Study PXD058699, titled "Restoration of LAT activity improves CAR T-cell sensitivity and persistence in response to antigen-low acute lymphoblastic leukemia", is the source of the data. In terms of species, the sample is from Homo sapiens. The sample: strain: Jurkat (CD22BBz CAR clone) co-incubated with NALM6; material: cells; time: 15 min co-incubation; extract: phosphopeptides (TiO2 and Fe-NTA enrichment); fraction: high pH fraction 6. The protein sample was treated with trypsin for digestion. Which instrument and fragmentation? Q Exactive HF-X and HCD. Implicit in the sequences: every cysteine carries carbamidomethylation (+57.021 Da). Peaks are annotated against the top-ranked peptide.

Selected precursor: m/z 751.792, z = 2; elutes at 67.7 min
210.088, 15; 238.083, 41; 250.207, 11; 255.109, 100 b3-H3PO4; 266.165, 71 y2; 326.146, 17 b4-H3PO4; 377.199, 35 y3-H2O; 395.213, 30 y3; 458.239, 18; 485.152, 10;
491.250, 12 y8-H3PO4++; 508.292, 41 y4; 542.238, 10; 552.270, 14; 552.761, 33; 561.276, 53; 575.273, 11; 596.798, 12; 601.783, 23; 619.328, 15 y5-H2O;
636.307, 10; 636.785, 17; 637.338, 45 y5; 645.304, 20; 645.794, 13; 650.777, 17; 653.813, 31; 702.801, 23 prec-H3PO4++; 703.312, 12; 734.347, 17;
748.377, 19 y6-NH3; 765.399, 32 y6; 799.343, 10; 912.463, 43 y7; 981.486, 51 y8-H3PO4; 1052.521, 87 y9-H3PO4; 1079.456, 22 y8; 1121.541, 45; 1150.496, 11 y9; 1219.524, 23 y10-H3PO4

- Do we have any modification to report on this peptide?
  Affirmative: phosphorylation on S3, phosphorylation on S5 and a SILAC label on K12.

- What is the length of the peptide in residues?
  Its length is 12 residues.

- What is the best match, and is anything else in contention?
  - NAS[+79.9663]AS[+79.9663]FQELEDK[+4.0251] - 0.99

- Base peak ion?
  The signal at m/z 255.109 corresponds to b3-H3PO4, namely the first 3 residues (NAS), charge 1+ after loss of phosphoric acid.

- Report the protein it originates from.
  DnaJ homolog subfamily C member 2 (DNAJC2, Q99543), residues 45 to 56.

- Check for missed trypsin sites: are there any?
  Zero missed sites.

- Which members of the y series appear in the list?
  y2, y3, y4, y5, y6, y7, y8 and y9.